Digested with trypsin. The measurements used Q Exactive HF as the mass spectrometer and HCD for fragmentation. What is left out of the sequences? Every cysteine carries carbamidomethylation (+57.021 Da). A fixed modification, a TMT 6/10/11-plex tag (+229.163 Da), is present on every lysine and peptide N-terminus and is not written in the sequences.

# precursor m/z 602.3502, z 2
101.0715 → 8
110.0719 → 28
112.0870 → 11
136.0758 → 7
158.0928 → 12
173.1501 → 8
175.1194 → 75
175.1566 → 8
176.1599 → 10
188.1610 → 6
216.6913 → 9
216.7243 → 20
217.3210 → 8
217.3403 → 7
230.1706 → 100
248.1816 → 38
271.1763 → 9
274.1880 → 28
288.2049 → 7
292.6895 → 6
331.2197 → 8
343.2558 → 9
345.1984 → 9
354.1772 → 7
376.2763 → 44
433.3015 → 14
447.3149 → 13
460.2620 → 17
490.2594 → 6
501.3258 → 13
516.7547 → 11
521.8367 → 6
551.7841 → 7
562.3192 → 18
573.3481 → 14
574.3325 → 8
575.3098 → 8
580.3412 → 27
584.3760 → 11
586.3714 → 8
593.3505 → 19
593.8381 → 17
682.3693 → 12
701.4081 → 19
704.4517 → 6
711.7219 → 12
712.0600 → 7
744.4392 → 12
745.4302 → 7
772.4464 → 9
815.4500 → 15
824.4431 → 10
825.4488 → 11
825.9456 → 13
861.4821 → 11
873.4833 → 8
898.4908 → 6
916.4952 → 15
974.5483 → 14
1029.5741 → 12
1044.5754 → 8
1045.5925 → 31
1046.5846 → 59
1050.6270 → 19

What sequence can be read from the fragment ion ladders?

The neutral mass of the precursor (m/z 602.3502, 2+) is 1202.686 Da.

With water plus a proton (19.018) as the starting point, the y ladder from the C-terminus reads:
y1 175.1194: +156.1016 = R
y2 288.2049: +113.0855 = L/I
y? 744.4392: +456.2343 = a gap of unknown composition
y? 873.4833: +129.0441 = E
End of the y ladder to MH+: 330.21 = T with the terminal +229.16

From a start of one proton (1.007), the b ions read from the N-terminal end:
b1 331.2197: +330.2124 = T with the terminal +229.16
b2 460.2620: +129.0423 = E
b3 573.3481: +113.0861 = L/I
b4 701.4081: +128.0600 = Q
b5 815.4500: +114.0419 = N
b6 916.4952: +101.0452 = T
b7 1029.5741: +113.0789 = L/I
From the last b ion up to MH+ less water: 156.11 = R

Matched peptide: TELQNTLR. Calculated mass: 1202.682 Da. Caveat: nothing in these steps tells L from I.

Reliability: 0.99
Fragment ions: {"175.12": "y1", "288.20": "y2", "744.44": "y6", "873.48": "y7", "331.22": "b1", "460.26": "b2", "573.35": "b3", "701.41": "b4", "815.45": "b5", "916.50": "b6", "1029.57": "b7", "158.09": "y1-NH3", "271.18": "y2-NH3", "898.49": "b6-H2O", "593.35": "precursor-H2O²⁺", "593.84": "precursor-NH3²⁺", "101.07": "Q immonium", "112.09": "R-NH3 immonium", "230.17": "whole tag"}